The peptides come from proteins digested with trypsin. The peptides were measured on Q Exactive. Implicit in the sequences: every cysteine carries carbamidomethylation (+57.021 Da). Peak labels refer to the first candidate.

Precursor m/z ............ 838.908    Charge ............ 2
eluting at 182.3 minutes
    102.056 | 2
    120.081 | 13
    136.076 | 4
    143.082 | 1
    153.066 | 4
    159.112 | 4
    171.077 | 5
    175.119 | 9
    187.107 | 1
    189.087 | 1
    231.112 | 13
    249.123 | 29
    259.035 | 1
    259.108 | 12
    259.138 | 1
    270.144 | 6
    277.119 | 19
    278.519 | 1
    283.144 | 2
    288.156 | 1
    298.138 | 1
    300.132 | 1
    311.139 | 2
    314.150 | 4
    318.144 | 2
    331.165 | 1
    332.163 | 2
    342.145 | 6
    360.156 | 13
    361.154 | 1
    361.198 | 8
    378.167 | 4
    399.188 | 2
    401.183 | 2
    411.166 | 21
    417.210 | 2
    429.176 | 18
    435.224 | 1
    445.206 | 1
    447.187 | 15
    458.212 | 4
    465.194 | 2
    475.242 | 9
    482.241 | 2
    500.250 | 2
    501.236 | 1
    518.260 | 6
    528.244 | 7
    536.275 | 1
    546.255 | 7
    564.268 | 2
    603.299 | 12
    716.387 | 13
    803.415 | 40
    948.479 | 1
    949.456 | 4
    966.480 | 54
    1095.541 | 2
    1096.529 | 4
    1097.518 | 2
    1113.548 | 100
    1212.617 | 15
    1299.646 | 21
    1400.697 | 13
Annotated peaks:
a1: 102.056
immonium F: 120.081
immonium Y: 136.076
internal-SV-CO: 159.112
internal-TS-H2O: 171.077
y1: 175.119
internal-SV: 187.107
internal-TS: 189.087
a2: 249.123
b2-H2O: 259.108
internal-TSV-H2O: 270.144
b2: 277.119
internal-FY-CO: 283.144
internal-TSV: 288.156
internal-FY: 311.139
b3-H2O: 360.156
y2: 361.198
b3: 378.167
internal-FTSV: 435.224
b4-H2O: 447.187
y3-NH3: 458.212
b4: 465.194
y3: 475.242
a5: 536.275
b5-H2O: 546.255
b5: 564.268
y4: 603.299
y5: 716.387
y6: 803.415
y7-NH3: 949.456
y7: 966.480
y8-H2O: 1095.541
y8-NH3: 1096.529
y8: 1113.548
y9: 1212.617
y10: 1299.646
y11: 1400.697
Interpretation: EFTSVFYSLQNWR (prob. 0.99)
Modifications: none
Formula: C79H109N19O22
Explained intensity: 81%
Backbone bonds with an ion: 11 of 12
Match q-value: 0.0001
Observed mass: 1675.801 Da